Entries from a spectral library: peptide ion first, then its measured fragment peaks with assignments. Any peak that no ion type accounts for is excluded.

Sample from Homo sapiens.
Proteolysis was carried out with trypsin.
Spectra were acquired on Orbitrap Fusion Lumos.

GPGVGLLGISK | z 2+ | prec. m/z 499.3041
m=127.086 i=45 a2
m=129.102 i=13 y1-H2O
m=130.086 i=3 y1-NH3
m=143.118 i=3 internal GL-CO
m=147.112 i=6 y1
m=155.081 i=31 b2
m=171.113 i=2 internal GL
m=184.108 i=2 a3
m=194.092 i=2 b3-H2O
m=201.123 i=1 internal IS
m=212.103 i=47 b3
m=216.134 i=4 y2-H2O
m=234.144 i=26 y2
m=254.150 i=3 internal PGV
m=258.145 i=1 internal GIS
m=283.176 i=66 a4
m=293.160 i=2 b4-H2O
m=311.171 i=14 b4
m=327.203 i=2 internal GVGL
m=340.197 i=4 a5
m=341.218 i=14 internal GLLG
m=347.228 i=5 y3
m=368.192 i=2 b5
m=404.250 i=23 y4
m=424.255 i=2 internal PGVGL
m=453.282 i=3 a6
m=461.786 i=1 y10-H2O 2+
m=463.265 i=3 b6-H2O
m=470.794 i=16 y10 2+
m=481.279 i=3 b6
m=490.299 i=12 precursor-H2O 2+
m=517.334 i=20 y5
m=576.349 i=1 b7-H2O
m=594.362 i=1 b7
m=630.416 i=9 y6
m=633.373 i=1 b8-H2O
m=651.379 i=2 b8
m=669.427 i=2 y7-H2O
m=687.437 i=100 y7
m=746.458 i=1 b9-H2O
m=786.504 i=14 y8
m=825.519 i=2 y9-H2O
m=843.526 i=54 y9
Match confidence: near certain, 99%

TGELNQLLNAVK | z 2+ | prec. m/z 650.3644
m=129.102 i=24 y1-H2O
m=130.085 i=18 y1-NH3
m=131.081 i=18 a2
m=147.112 i=39 y1
m=159.076 i=56 b2
m=187.071 i=14 internal GE
m=215.138 i=11 internal EL-CO
m=228.134 i=18 internal LN
m=243.109 i=8 internal NQ
m=243.133 i=11 internal EL
m=246.181 i=14 y2
m=260.122 i=8 a3
m=270.107 i=8 b3-H2O
m=288.118 i=95 b3
m=299.170 i=10 internal LNA
m=317.218 i=10 y3
m=356.192 i=13 internal LNQ
m=401.201 i=13 b4
m=431.260 i=51 y4
m=469.278 i=10 internal LNQL
m=498.222 i=8 b5-NH3
m=544.344 i=43 y5
m=657.427 i=50 y6
m=768.458 i=19 y7-NH3
m=785.486 i=35 y7
m=882.508 i=13 y8-NH3
m=899.529 i=100 y8
m=1012.612 i=50 y9
m=1141.662 i=8 y10
Match confidence: near certain, 99%

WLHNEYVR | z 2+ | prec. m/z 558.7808
m=110.071 i=37 H immonium
m=159.091 i=28 W immonium
m=175.118 i=22 y1
m=251.149 i=10 internal LH
m=272.174 i=55 a2
m=400.688 i=6 y6-NH3 2+
m=409.200 i=100 y6 2+
m=437.245 i=15 y3
m=465.743 i=19 y7 2+
m=549.783 i=10 precursor-H2O 2+
m=550.270 i=44 precursor-NH3 2+
m=566.293 i=12 y4
m=680.336 i=75 y5
m=817.393 i=100 y6
m=930.473 i=14 y7
Match confidence: near certain, 99%

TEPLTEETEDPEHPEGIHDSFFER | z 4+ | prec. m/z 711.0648
m=175.118 i=22 y1
m=183.149 i=100 internal PL-CO
m=197.128 i=7 internal LT-H2O
m=203.102 i=93 a2
m=211.144 i=42 internal PL
m=213.086 i=10 b2-H2O
m=215.138 i=12 internal LT
m=217.080 i=6 internal ED-CO
m=231.097 i=79 b2
m=235.119 i=6 internal HP
m=245.075 i=5 internal ED
m=253.092 i=10 internal HD
m=294.180 i=11 internal PLT-H2O
m=312.191 i=13 internal PLT
m=342.131 i=7 internal EDP
m=346.122 i=7 internal TED
m=360.141 i=15 internal TEE
m=364.161 i=24 internal PEH
m=441.235 i=14 b4
m=451.232 i=7 y3
m=469.212 i=15 y7 2+
m=490.893 i=7 y12 3+
m=554.267 i=10 y9 2+
m=566.260 i=23 y14 3+
m=566.596 i=31 y14 3+ iso1
m=570.274 i=12 internal PLTEE
m=604.605 i=8 y15 3+
m=649.291 i=10 internal PEGIHD
m=653.543 i=16 y22 4+
m=653.797 i=28 y22 4+ iso1
m=667.312 i=54 y11 2+
m=685.329 i=42 y5
m=726.834 i=9 y12-H2O 2+
m=727.337 i=12 y12-NH3 2+
m=735.841 i=24 y12 2+
m=736.341 i=29 y12 2+ iso1
m=782.350 i=10 b7-H2O
m=791.857 i=7 y13-NH3 2+
m=800.356 i=39 b7
m=801.006 i=10 y20 3+
m=848.887 i=67 y14 2+
m=897.388 i=15 y15-H2O 2+
m=906.400 i=21 y15 2+
m=937.414 i=26 y7
m=970.927 i=9 y16 2+
m=1012.448 i=10 b9-H2O
m=1021.449 i=24 b18 2+
m=1077.467 i=14 y18-NH3 2+
m=1085.972 i=19 y18 2+
m=1107.535 i=19 y9
m=1141.500 i=11 y19-H2O 2+
m=1150.494 i=7 y19 2+
m=1200.999 i=15 y20 2+
m=1236.573 i=9 y10
m=1257.546 i=7 y21 2+
m=1333.613 i=67 y11
Match confidence: near certain, 99%

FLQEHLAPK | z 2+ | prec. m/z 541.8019
m=110.071 i=6 H immonium
m=120.080 i=87 F immonium
m=129.102 i=20 y1-H2O
m=130.086 i=7 y1-NH3
m=147.113 i=21 y1
m=226.155 i=15 y2-H2O
m=233.165 i=100 a2
m=242.150 i=5 internal LQ
m=244.166 i=61 y2
m=251.150 i=4 internal HL
m=258.109 i=5 internal QE
m=261.160 i=22 b2
m=267.108 i=4 internal EH
m=315.203 i=31 y3
m=322.187 i=6 internal HLA
m=380.193 i=6 internal EHL
m=389.218 i=7 b3
m=395.165 i=6 internal QEH
m=402.722 i=18 y7-H2O 2+
m=403.216 i=22 y7-NH3 2+
m=411.728 i=12 y7 2+
m=428.287 i=11 y4
m=451.233 i=8 internal EHLA
m=468.270 i=23 y8 2+
m=508.253 i=13 internal LQEH
m=518.265 i=4 b4
m=565.347 i=17 y5
m=655.324 i=9 b5
m=676.379 i=4 y6-H2O
m=694.388 i=34 y6
m=740.415 i=7 a6
m=768.405 i=19 b6
m=804.437 i=12 y7-H2O
m=805.423 i=26 y7-NH3
m=811.445 i=5 a7
m=822.447 i=78 y7
m=839.441 i=34 b7
m=935.532 i=15 y8
Match confidence: near certain, 99%